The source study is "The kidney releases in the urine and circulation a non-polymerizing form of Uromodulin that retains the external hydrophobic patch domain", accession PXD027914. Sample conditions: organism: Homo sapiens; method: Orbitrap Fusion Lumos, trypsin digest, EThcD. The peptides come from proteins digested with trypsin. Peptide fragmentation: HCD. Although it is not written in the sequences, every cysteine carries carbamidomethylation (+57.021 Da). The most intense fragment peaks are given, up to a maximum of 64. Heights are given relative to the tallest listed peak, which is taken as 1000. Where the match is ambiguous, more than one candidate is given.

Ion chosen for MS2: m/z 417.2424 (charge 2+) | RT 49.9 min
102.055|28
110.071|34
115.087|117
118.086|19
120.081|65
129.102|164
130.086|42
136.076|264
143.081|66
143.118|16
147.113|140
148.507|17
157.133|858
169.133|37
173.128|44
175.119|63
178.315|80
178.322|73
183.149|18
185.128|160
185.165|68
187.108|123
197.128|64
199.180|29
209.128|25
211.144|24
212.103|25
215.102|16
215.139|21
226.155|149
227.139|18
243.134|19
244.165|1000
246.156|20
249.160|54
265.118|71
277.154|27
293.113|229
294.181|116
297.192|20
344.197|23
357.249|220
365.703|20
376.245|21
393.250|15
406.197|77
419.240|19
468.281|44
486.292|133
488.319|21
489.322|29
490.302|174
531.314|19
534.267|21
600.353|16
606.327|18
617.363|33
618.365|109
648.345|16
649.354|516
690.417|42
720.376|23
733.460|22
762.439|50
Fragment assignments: y1 +K (147.113), y2 +P (244.165), y3 +L (357.249), y4 +E (486.292), y5 +Y (649.354), y6 +L (762.439), b2 +AL (185.128), y1-H2O (129.102), y1-NH3 (130.086), y2-H2O (226.155), y2-NH3 (227.139), y4-H2O (468.281), a2 (157.133), LP-CO internal (183.149), LP internal (211.144), EL-CO internal (215.139), EL internal (243.134), LY-CO internal (249.160), YE-CO internal (265.118), LY internal (277.154), YE internal (293.113), LYE internal (406.197), E immonium (102.055), Y immonium (136.076)
Proposed sequence: ALYELPK [99%]
Modified residues: none
Formula: C40H64N8O11
Calculated mass: 832.4695 Da
Share of listed intensity explained: 71%
Bonds covered: 6 of 6
Order taken from the database: none